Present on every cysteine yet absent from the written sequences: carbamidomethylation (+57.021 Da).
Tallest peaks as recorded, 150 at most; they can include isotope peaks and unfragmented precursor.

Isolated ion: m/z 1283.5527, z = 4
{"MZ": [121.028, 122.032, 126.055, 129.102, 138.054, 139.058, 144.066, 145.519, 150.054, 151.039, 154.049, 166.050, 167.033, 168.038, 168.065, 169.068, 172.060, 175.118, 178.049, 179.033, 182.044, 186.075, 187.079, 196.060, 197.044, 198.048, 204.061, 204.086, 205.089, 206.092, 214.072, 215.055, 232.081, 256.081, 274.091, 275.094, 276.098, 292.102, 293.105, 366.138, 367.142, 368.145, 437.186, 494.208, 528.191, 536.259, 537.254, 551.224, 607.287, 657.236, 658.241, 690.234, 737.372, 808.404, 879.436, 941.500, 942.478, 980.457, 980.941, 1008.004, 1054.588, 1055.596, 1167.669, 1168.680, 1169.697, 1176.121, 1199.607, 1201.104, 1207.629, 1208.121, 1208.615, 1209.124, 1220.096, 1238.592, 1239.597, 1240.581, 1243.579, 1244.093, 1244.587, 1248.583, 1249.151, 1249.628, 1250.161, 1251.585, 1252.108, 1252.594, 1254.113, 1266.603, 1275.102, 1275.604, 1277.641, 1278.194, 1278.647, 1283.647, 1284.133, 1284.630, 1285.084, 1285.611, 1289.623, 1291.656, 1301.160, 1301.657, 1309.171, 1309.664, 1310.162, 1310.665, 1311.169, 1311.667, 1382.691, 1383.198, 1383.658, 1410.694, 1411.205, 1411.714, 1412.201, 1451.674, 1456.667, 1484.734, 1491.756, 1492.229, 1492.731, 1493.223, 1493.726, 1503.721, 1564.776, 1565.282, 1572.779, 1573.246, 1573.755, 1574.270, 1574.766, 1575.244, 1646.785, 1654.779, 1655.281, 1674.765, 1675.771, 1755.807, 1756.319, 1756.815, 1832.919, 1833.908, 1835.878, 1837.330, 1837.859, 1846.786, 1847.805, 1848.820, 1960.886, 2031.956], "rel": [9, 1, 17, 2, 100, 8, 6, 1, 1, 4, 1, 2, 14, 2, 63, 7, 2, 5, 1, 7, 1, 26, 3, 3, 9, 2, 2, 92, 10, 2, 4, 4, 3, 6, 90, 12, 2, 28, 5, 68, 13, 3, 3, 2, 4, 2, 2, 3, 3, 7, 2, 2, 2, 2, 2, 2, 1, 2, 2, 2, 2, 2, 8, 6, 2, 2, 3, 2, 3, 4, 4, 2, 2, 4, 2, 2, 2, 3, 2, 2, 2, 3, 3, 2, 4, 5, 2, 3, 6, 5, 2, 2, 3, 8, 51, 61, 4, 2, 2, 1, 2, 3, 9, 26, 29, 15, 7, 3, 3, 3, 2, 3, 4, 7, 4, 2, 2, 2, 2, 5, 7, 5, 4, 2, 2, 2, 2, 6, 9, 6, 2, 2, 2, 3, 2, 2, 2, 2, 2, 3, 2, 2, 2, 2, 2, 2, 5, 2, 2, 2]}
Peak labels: 138.054 [oxonium HexNAc fragment]; 139.058 [oxonium HexNAc fragment 13C]; 144.066 [oxonium HexNAc fragment]; 168.065 [oxonium HexNAc-2H2O]; 169.068 [oxonium HexNAc-2H2O 13C]; 175.118 [y1+]; 186.075 [oxonium HexNAc-H2O]; 187.079 [oxonium HexNAc-H2O 13C]; 204.086 [oxonium HexNAc]; 205.089 [oxonium HexNAc 13C]; 206.092 [oxonium HexNAc 13C2]; 274.091 [oxonium NeuAc-H2O]; 275.094 [oxonium NeuAc-H2O 13C]; 276.098 [oxonium NeuAc-H2O 13C2]; 292.102 [oxonium NeuAc]; 293.105 [oxonium NeuAc 13C]; 366.138 [oxonium HexHexNAc]; 367.142 [oxonium HexHexNAc 13C]; 368.145 [oxonium HexHexNAc 13C2]; 437.186 [y3+]; 528.191 [oxonium Hex2HexNAc]; 551.224 [y4+]; 657.236 [oxonium HexHexNAcNeuAc]; 658.241 [oxonium HexHexNAcNeuAc 13C]; 737.372 [y13++]; 941.500 [b8+]; 1054.588 [b9+]; 1055.596 [b9+ 13C]; 1167.669 [b10+]; 1168.680 [b10+ 13C]; 1207.629 [Y0++]; 1208.121 [Y0++ 13C]; 1208.615 [Y0++ 13C2]; 1209.124 [Y0++ 13C3]; 1309.171 [Y1++]; 1309.664 [Y1++ 13C]; 1310.162 [Y1++ 13C2]; 1310.665 [Y1++ 13C3]; 1410.694 [Y2++]; 1411.205 [Y2++ 13C]; 1411.714 [Y2++ 13C2]
First choice: KIESINQQLLPLGNISDNM[Oxidation]DR, glycosylated (about 2717 Da of glycan, composition uncertain) (confidence 90%)
Observed mass: 5130.182 Da

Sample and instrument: Species: Homo sapiens. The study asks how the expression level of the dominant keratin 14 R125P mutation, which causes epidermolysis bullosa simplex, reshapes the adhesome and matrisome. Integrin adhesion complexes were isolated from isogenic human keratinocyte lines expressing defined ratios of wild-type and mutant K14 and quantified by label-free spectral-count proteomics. The sample: material: integrin adhesion complexes from keratinocytes; time: 72 h culture; extract: DTBP-crosslinked integrin adhesion complex isolation, in-gel trypsin digestion. Proteins were digested with trypsin. The spectra were recorded on Q Exactive HF.